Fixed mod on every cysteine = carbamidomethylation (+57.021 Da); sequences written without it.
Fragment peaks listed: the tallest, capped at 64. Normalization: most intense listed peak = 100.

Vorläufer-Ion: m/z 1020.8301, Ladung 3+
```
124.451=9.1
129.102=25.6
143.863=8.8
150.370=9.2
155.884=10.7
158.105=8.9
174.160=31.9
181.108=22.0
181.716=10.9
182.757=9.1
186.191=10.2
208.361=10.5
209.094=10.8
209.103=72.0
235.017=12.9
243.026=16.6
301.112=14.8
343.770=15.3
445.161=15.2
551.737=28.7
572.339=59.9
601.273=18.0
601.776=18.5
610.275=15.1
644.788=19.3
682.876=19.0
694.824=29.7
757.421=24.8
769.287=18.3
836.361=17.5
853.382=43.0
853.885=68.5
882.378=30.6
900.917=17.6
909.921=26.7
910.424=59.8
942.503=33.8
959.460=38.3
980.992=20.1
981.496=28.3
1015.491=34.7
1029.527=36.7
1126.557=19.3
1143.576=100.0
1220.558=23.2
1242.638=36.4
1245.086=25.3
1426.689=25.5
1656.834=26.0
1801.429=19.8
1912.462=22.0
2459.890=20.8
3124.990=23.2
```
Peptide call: AHGSWDDIHTVSVGNELVNSGQANPSQIK [probable]
Chemical formula: C130H202N40O46; Mass error: -0.4 ppm; Bonds covered: 11 of 28; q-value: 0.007; Protein: Uncharacterized protein (MP65, G8BJX3); Protein positions: 199-227; Precursor neutral mass: 3059.468 Da; Stretches of unproven order: A1-H2, G3-D7, H9-V11, S12-E16, G21-Q22, A23-N24, P25-K29
Ion assignments: y1-H2O = 129.102, a2 = 181.108, b2 = 209.103, internal GNE = 301.112, b10-H2O^2 = 551.737, y5 = 572.339, b11-H2O^2 = 601.273, b11-H2O^2+i = 601.776, b11^2 = 610.275, b12-H2O^2 = 644.788, y7 = 757.421, b7 = 769.287, b16^2 = 853.382, b16^2+i = 853.885, b8 = 882.378, b17-H2O^2 = 900.917, b17^2 = 909.921, y9 = 942.503, b18^2 = 959.460, y10 = 1029.527, y11-NH3 = 1126.557, y11 = 1143.576, y12 = 1242.638, b24^2 = 1245.086, y27^2 = 1426.689

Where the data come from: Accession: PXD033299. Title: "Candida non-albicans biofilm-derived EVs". The origin of the sample is Lodderomyces parapsilosis CDC317. Recorded for this sample: strain: CDC 317 (ATCC MYA-4646); material: biofilm-derived extracellular vesicles; medium: RPMI 1640; time: 48 h biofilm; setting: biofilm in roller bottles, 37 °C. Digestion: trypsin. Spectra from Q Exactive.